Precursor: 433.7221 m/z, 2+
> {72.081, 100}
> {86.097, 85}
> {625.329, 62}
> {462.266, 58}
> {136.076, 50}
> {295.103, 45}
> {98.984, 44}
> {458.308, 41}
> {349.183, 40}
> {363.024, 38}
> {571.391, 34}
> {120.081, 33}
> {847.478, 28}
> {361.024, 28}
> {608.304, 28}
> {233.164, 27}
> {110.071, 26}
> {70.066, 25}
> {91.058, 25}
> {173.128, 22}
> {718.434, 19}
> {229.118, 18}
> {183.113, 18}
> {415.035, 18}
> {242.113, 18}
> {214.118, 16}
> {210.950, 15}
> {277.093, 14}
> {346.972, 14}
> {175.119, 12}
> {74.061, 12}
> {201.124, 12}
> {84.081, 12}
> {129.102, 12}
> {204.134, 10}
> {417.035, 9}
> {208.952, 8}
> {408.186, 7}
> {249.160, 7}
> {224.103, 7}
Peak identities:
175.119 → y1 +R
349.183 → y3 +SS
462.266 → y4 +L
625.329 → y5 +Y
242.113 → b2 +(fo)-NV
608.304 → y5-17
224.103 → b2-18
214.118 → a2
173.128 → internal LS-28
183.113 → internal LS-18
201.124 → internal LS
72.081 → imm. V
86.097 → imm. L/I
136.076 → imm. Y
Top hit: (fo)-NVYLSSR, probability 0.80
Neutral mass: 865.430 Da

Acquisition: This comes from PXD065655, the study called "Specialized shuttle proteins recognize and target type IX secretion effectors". The analysed material came from Flavobacterium johnsoniae. Sample conditions: strain: CJ1827 (streptomycin-resistant derivative of ATCC 17061); material: cell lysate; medium: Casitone Yeast Extract (CYE); extract: anti-GFP co-immunoprecipitation after DSSO cross-linking. The protease here was trypsin. Note that the instrument was Q Exactive Plus. Peaks come from MaxQuant's processed lists, in which most multiply charged fragments are given as 1+.